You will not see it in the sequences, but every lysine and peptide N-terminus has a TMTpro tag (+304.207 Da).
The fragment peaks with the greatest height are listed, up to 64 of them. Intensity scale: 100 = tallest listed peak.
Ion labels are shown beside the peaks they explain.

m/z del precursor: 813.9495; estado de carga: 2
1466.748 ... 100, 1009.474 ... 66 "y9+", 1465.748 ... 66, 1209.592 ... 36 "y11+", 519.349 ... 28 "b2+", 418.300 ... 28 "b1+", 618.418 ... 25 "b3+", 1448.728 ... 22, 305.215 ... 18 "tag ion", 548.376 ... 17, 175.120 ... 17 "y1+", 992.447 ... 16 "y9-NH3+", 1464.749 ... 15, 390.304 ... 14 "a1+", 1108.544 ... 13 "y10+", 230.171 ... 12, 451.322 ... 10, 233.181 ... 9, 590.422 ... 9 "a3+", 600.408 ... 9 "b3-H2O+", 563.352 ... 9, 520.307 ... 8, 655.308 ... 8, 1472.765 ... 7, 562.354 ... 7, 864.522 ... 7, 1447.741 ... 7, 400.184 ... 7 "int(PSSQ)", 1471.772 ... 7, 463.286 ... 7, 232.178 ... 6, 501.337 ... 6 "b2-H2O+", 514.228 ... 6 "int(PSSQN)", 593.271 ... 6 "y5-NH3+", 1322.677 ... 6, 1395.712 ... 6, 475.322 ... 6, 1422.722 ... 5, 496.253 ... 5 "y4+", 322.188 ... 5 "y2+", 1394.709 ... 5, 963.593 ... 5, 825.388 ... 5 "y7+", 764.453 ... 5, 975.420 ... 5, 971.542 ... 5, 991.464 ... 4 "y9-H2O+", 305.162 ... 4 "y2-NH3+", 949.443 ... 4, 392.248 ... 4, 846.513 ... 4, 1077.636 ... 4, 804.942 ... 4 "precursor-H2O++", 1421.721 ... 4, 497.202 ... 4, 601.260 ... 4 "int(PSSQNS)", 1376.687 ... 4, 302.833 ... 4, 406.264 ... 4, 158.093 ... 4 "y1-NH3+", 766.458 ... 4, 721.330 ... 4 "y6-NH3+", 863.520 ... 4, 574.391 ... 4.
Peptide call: LTVPSSQNSSFR
P(correct): 0.99
Calculated monoisotopic mass: 1625.8698 Da | Intensity explained: 45% | Protein's organism: Mus musculus

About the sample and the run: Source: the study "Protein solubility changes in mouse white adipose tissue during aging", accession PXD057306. Sample organism: Mus musculus. Sample conditions: run type: fraction series; material: white adipose tissue; fraction: basic pH reverse phase fraction 34. Proteins were cut into peptides with trypsin. Fragmentation: HCD; instrument: Q Exactive HF.